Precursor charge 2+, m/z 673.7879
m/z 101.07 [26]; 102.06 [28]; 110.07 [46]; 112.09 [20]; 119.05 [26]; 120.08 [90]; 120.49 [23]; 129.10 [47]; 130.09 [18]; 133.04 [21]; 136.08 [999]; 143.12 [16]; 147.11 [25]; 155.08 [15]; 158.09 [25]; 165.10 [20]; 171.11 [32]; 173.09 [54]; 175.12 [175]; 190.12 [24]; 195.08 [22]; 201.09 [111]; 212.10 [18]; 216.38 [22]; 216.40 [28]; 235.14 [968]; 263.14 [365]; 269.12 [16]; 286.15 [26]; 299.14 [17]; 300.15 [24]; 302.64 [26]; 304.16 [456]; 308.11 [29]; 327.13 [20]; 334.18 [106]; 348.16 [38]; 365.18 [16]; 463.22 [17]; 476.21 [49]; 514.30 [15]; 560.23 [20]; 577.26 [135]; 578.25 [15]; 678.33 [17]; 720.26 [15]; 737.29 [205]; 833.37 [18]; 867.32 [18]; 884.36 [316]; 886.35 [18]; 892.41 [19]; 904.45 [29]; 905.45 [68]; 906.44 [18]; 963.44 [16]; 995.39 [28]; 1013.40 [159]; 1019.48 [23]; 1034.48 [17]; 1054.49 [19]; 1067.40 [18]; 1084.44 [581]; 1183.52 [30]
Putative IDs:
  YVAEFC[Carbamidomethyl]TGDER | very strong
Modified residues: carbamidomethylation on C6
Elemental formula: C57H83N15O21S
Calculated mass: 1345.5609 Da
Intensity explained: 87%
Bonds covered: 8 of 10
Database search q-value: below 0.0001
Species: Echinococcus multilocularis
Observed mass: 1345.561 Da
Residues the ladder does not order: Y1-V2, G8-D9
Interpreted peaks: 102.06 immonium E | 112.09 immonium R-NH3 | 120.08 immonium F | 133.04 immonium C(cam) | 136.08 immonium Y | 143.12 internal VA-CO | 158.09 y(1)-NH3 | 171.11 internal VA | 173.09 internal AE-CO | 175.12 y(1) | 201.09 internal AE | 235.14 a(2) | 263.14 b(2) | 286.15 y(2)-H2O | 300.15 internal VAE | 304.16 y(2) | 308.11 internal FC[Carbamidomethyl] | 334.18 b(3) | 348.16 internal AEF | 463.22 b(4) | 476.21 y(4) | 560.23 y(5)-NH3 | 577.26 y(5) | 720.26 y(6)-NH3 | 737.29 y(6) | 867.32 y(7)-NH3 | 884.36 y(7) | 995.39 y(8)-H2O | 1013.40 y(8) | 1084.44 y(9)

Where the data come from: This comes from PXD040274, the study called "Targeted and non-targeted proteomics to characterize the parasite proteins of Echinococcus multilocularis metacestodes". Species: Echinococcus multilocularis. Sample details: material: metacestode vesicle tissue; method: nanoLC C18, Q Exactive, data-dependent label-free. The proteins were cleaved with trypsin. Ions fragmented via HCD.